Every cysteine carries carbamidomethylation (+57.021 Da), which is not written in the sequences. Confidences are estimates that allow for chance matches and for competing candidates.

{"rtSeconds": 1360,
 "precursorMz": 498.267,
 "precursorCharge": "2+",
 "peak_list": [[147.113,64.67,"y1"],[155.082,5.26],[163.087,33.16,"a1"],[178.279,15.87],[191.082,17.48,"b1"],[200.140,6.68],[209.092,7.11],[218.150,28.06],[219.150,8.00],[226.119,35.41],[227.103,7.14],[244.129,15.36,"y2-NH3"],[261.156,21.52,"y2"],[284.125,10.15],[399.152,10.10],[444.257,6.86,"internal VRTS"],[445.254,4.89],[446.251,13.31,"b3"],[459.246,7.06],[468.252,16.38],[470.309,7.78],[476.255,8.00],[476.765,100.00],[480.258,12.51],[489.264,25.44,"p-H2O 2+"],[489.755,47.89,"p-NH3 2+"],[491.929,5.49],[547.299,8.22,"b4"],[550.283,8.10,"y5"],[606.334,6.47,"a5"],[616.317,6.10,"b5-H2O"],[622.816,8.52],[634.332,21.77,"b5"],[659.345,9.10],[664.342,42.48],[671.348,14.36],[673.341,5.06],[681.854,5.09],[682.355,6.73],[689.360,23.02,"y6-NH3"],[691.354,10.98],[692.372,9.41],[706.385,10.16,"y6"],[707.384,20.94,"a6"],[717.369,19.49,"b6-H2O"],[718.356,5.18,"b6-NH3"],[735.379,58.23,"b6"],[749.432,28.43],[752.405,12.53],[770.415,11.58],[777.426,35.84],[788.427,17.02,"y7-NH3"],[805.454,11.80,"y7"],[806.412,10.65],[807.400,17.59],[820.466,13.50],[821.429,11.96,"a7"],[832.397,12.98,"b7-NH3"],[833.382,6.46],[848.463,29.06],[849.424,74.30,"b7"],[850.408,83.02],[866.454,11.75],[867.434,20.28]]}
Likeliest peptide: [+43.0058]-FVRTSTNK
Assignment confidence: 90%
Mods: carbamylation on the N-terminus
Formula: C42H70N14O14
Bond coverage: 7 of 7
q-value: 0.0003
Order taken from the database: none

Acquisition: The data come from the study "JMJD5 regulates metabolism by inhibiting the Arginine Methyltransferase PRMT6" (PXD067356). The study's record names Homo sapiens and Mus musculus. Sample details: genotype: JMJD5 wild type. For digestion, trypsin was used. How were the spectra acquired? On Orbitrap Fusion Lumos, using HCD.